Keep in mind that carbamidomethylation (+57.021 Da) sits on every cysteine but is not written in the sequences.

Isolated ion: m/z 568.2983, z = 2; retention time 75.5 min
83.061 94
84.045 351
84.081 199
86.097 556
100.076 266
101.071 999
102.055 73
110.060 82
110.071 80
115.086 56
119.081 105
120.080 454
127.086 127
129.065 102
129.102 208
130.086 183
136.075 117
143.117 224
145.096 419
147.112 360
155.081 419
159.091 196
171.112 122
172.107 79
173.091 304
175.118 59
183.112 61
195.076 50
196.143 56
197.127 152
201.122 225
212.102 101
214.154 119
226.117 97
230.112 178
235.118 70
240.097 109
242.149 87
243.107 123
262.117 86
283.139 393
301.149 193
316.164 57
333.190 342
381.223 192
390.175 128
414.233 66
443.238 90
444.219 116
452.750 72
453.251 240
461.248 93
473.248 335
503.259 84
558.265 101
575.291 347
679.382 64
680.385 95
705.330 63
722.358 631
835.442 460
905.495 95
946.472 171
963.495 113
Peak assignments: imm(Q-NH3) = 84.05, imm(K-NH3) = 84.08, imm(L/I) = 86.10, imm(Q) = 101.07, imm(F) = 120.08, y1-H2O = 129.10, y1-NH3 = 130.09, a2 = 145.10, y1 = 147.11, b2-H2O = 155.08, imm(W) = 159.09, b2 = 173.09, internal-TQ-H2O = 212.10, internal-QL-CO = 214.15, internal-TQ = 230.11, internal-QL = 242.15, internal-NQ = 243.11, internal-FN = 262.12, b3-H2O = 283.14, b3 = 301.15, y2-NH3 = 316.16, y2 = 333.19, internal-FNQ = 390.18, b4 = 414.23, y3-H2O = 443.24, y3-NH3 = 444.22, y3 = 461.25, internal-QLFN = 503.26, y4-NH3 = 558.27, y4 = 575.29, y5-NH3 = 705.33, y5 = 722.36, y6 = 835.44, y7-NH3 = 946.47, y7 = 963.50
Peptide: ATQLFNQWK 99%
Monoisotopic mass: 1134.5822 Da
Bond coverage: 7 of 8
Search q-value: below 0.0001
Measured neutral mass: 1134.582 Da

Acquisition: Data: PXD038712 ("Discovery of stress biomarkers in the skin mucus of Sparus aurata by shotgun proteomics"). Taxon: Sparus aurata. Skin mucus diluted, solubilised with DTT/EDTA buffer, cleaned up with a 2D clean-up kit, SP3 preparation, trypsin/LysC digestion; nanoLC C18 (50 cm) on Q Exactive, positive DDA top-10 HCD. Experimental condition: material: skin mucus; treatment: hypoxia. Proteins were subjected to digestion with trypsin. Run on Q Exactive.